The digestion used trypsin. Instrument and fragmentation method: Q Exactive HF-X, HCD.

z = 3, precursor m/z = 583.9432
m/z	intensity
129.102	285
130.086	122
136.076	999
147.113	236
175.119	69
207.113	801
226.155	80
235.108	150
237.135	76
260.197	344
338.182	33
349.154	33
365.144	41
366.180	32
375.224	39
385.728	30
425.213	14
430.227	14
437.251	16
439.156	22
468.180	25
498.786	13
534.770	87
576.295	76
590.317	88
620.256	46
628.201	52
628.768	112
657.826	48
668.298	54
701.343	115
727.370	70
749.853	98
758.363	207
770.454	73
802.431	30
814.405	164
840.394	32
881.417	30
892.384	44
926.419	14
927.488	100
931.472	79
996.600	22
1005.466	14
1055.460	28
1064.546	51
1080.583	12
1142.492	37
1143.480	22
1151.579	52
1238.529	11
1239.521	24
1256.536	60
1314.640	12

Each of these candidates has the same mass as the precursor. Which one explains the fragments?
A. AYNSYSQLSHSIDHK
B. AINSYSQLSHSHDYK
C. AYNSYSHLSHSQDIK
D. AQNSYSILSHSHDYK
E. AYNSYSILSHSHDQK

It is C, AYNSYSHLSHSQDIK. Matched b and y ions per candidate: 11 for A, 1 for B, 16 for C, 1 for D and 10 for E.

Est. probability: 99%
Peak assignments: y1-H2O = 129.102 | y1-NH3 = 130.086 | Imm-Y = 136.076 | y1 = 147.113 | a2 = 207.113 | b2 = 235.108 | y2 = 260.197 | int(SHL) = 338.182 | b3 = 349.154 | int(YNS) = 365.144 | y3 = 375.224 | int(SHLS) = 425.213 | y10^2 = 576.295 | y5 = 590.317 | y11^2 = 657.826 | y12^2 = 701.343 | y6 = 727.370 | y13-NH3^2 = 749.853 | y13^2 = 758.363 | y7 = 814.405 | y8 = 927.488 | y9 = 1064.546 | b10-H2O = 1142.492 | b10-NH3 = 1143.480 | y10 = 1151.579 | y11 = 1314.640